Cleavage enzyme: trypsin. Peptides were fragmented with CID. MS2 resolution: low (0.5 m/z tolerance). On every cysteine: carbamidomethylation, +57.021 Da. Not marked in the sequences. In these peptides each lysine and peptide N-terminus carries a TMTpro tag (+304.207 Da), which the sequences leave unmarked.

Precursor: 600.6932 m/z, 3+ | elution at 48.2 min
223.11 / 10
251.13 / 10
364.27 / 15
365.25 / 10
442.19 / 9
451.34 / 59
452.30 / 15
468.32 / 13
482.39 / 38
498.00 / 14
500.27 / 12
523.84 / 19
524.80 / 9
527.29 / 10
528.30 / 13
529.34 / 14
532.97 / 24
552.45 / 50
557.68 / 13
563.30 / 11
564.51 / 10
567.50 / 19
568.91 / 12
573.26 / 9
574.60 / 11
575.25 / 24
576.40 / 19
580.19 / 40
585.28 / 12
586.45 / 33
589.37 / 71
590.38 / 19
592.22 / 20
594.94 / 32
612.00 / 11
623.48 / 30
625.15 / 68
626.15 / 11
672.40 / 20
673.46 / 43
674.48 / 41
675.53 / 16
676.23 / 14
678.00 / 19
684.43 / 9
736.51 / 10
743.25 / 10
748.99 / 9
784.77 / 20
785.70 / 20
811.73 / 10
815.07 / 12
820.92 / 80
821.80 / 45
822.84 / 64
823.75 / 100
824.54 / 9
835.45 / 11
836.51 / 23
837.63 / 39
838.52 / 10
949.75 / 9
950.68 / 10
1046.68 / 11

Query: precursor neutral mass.
Using (m/z − 1.00728) × 3, the mass is 1799.058 Da.

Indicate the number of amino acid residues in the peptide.
A total of 10 residues.

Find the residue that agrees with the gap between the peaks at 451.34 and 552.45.
The difference is 101.11, which corresponds to threonine (T), residue mass 101.05.

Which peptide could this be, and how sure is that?
RLEMETLATK
Probability: 99%

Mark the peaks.
- y(1), 451.34
- y(1) isotope, 452.30
- b(5)++, 482.39
- b(6)++, 532.97
- y(2), 552.45
- b(2), 574.60
- b(7)++, 589.37
- precursor-H2O+++, 594.94
- y(3), 623.48
- b(8)++, 625.15
- y(4), 736.51
- y(5), 837.63
- y(5) isotope, 838.52